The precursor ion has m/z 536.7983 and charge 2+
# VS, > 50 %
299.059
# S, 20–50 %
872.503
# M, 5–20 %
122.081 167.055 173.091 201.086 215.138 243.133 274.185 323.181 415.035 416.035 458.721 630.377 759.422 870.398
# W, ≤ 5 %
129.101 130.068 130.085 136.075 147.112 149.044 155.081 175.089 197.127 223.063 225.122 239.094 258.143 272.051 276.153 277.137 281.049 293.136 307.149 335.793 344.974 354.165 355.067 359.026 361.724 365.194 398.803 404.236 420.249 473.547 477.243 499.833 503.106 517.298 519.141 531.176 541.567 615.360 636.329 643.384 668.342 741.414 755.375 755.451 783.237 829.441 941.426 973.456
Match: AELEIQLEK
Match confidence: almost certain
Molecular formula: C47H81N11O17; Calculated monoisotopic mass: 1071.5812 Da; Cleavages seen: 6 of 8; Measured neutral mass: 1071.582 Da; Order not shown by the fragments: A1-E2, Q6-L7
Annotation:
* 129.101 = y1-H2O
* 130.085 = y1-NH3
* 147.112 = y1
* 173.091 = a2
* 201.086 = b2
* 258.143 = y2-H2O
* 276.153 = y2
* 517.298 = y4
* 630.377 = y5
* 741.414 = y6-H2O
* 759.422 = y6
* 872.503 = y7

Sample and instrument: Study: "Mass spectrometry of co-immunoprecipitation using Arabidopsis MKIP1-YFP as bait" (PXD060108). The material is from Arabidopsis thaliana. Sample details: strain: Col-0; extract: anti-YFP co-immunoprecipitate. Cleavage enzyme: trypsin. Run on Q Exactive. Where isotope peaks gave a fragment's charge, it was converted to its singly charged m/z.